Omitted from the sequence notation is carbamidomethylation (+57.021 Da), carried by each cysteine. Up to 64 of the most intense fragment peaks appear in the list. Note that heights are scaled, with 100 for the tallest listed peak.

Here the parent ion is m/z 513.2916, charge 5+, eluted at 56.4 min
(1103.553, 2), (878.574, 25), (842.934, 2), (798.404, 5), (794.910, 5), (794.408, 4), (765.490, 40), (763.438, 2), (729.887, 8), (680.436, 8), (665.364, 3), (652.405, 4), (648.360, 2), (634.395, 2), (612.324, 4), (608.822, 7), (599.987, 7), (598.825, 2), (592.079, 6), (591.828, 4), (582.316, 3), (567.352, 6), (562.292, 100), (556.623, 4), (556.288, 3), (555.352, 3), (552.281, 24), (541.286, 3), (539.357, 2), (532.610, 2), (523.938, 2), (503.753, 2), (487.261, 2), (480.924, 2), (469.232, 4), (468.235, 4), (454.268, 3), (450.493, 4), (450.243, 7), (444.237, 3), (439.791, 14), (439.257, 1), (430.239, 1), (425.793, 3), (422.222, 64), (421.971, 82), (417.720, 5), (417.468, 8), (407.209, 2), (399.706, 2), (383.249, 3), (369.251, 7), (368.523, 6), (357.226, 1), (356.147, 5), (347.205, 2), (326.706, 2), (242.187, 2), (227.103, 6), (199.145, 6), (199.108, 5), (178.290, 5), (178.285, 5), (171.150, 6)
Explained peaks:
171.150  a2
199.108  internal PE-CO
199.145  b2
227.103  internal PE
242.187  internal LK
326.706  b6^2
347.205  y3
356.147  internal PEE
368.523  y10^3
383.249  b7^2
399.706  y7^2
439.257  internal DPLL
439.791  b8^2
454.268  internal LKDP
468.235  y8^2
469.232  internal LPEE
503.753  y9^2
541.286  y5
552.281  y10^2
555.352  b5
562.292  y15^3
582.316  internal PEELL
599.987  y16^3
608.822  y11^2
612.324  y6
634.395  b6-H2O
652.405  b6
665.364  y12^2
729.887  y13^2
765.490  b7
794.408  y14^2
794.910  y14^2 isotope
798.404  y7
842.934  y15^2
878.574  b8
1103.553  y10
Potential peptides:
#1 VVLKDPLLPEELLPAHWAGHTAR	0.99
Calculated mass: 2561.4118 Da; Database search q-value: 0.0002; Protein match: Transcriptional repressor PaaX (paaX, P76086); Order taken from the database: L3-D5, G19-H20, T21-R23

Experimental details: The sample was sourced from Escherichia coli. Experimental condition: fraction: peptide SEC fraction 7. enzyme=trypsin. Instrument = Orbitrap Fusion Lumos; fragmentation = HCD.